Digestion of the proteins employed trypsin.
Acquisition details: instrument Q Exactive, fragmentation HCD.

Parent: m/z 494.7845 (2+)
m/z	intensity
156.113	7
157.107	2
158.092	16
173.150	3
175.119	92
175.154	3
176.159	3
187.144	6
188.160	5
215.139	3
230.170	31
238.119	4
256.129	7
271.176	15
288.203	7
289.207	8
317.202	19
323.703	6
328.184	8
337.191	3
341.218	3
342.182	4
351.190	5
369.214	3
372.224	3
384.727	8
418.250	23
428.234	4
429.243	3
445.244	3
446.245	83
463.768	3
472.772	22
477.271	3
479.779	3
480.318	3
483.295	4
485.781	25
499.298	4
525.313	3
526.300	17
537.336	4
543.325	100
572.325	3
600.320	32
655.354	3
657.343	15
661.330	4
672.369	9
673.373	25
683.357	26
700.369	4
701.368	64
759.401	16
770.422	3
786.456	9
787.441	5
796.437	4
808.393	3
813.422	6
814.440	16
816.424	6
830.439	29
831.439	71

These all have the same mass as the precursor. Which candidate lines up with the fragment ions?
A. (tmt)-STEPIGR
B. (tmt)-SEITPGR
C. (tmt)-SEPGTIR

The peptide is (tmt)-SEPGTIR (C). Matched b and y fragment ions: 5 for A, 6 for B and 8 for C.

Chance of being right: 0.95
Ion assignments: y_1 175.12; y_2 288.20; y_5 543.33; y_6 672.37; b_1 317.20; b_2 446.25; b_4 600.32; b_5 701.37; y_1-H2O 157.11; y_1-NH3 158.09; y_2-NH3 271.18; y_3-NH3 372.22; y_4-NH3 429.24; y_5-H2O 525.31; y_5-NH3 526.30; b_2-H2O 428.23; b_5-H2O 683.36; b_6-H2O 796.44; a_1 289.21; a_2 418.25; a_4 572.33; a_5 673.37; p-H2O++ 485.78; internal-TI-CO 187.14; internal-TI 215.14; internal-PGT-H2O 238.12; internal-PGT 256.13; internal-PGTI 369.21; whole tag 230.17